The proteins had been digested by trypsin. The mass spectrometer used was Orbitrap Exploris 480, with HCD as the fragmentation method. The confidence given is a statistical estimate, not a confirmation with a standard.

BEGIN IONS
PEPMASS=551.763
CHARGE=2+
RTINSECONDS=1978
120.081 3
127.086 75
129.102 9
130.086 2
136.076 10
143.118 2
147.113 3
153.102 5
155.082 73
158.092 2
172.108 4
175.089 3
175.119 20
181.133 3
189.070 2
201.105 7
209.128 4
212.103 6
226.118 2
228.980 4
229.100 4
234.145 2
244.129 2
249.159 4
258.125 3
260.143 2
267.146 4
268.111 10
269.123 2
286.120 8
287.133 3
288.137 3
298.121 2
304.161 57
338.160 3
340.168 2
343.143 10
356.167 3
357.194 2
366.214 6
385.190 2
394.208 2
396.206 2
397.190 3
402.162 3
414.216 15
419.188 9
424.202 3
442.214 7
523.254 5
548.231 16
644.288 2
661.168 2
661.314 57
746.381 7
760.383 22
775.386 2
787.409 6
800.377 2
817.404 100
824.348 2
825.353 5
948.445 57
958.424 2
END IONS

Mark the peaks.
175.119 = y1 +R; 304.161 = y2 +E; 419.188 = y3 +D; 548.231 = y4 +E; 661.314 = y5 +I; 760.383 = y6 +V; 817.404 = y7 +G; 948.445 = y8 +M; 523.254 = y9^2 +P; 155.082 = b2 +GP; 286.120 = b3 +M; 343.143 = b4 +G; 442.214 = b5 +V; 158.092 = y1-17; 287.133 = y2-17; 402.162 = y3-17; 644.288 = y5-17; 800.377 = y7-17; 268.111 = b3-18; 424.202 = b5-18; 127.086 = a2; 258.125 = a3; 414.216 = a5; 189.070 = internal MG; 201.105 = internal PM-28; 229.100 = internal PM; 288.137 = internal MGV; 385.190 = internal PMGV

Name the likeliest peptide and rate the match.
GPMGVIEDER
Match confidence: 99%

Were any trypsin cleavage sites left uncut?
Missed cleavages: none.

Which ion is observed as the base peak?
At m/z 817.404 the ion is y7, which denotes the last 7 residues (GVIEDER), charge 1+.

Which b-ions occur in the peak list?
b2, b3, b4 and b5.

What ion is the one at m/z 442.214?
m/z 442.214 is due to b5, that is, the first 5 residues (GPMGV), charge 1+.